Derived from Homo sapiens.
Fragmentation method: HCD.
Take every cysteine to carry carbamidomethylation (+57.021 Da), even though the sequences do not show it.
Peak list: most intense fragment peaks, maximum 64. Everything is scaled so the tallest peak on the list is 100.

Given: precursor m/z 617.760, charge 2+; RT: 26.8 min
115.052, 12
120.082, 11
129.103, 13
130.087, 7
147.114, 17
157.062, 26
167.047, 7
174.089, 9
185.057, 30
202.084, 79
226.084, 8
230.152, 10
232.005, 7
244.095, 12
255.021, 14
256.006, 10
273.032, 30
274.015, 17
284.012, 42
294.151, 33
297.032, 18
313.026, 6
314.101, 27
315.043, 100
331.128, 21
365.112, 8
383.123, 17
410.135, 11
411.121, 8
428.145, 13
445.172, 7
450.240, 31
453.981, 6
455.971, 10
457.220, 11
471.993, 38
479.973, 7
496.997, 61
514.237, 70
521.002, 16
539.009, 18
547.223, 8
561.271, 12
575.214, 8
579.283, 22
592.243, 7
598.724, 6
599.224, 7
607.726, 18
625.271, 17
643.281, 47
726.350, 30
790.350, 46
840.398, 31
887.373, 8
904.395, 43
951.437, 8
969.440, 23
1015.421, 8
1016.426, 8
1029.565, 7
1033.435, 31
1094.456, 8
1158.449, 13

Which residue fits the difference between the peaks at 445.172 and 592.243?
The spacing of 147.071 matches phenylalanine (F), whose residue mass is 147.068.

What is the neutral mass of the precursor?
1233.505 Da, where the mass equals 2 times (m/z − 1.00728).

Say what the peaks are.
y1 = 147.114; y2 = 294.151; y3 = 457.220; y4 = 514.237; y5 = 643.281; y6 = 790.350; y7 = 904.395; y8 = 1033.435; b2 = 202.084; b3 = 331.128; b4 = 445.172; b5 = 592.243; y1-H2O = 129.103; y1-NH3 = 130.087; y2-CH4SO = 230.152; y4-CH4SO = 450.240; y5-CH4SO = 579.283; y5-H2O = 625.271; y6-CH4SO = 726.350; y7-CH4SO = 840.398; y7-NH3 = 887.373; y8-CH4SO = 969.440; y8-H2O = 1015.421; b2-NH3 = 185.057; b3-NH3 = 314.101; b4-NH3 = 428.145; b5-NH3 = 575.214; a2 = 174.089; int(NE-H2O) = 226.084; int(NE) = 244.095; F immonium = 120.082; y8-H2O 13C = 1016.426

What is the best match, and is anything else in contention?
SNENFEGYM(ox)K (confidence 99%)

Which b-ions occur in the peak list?
b2, b3, b4 and b5.

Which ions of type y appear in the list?
y1, y2, y3, y4, y5, y6, y7 and y8.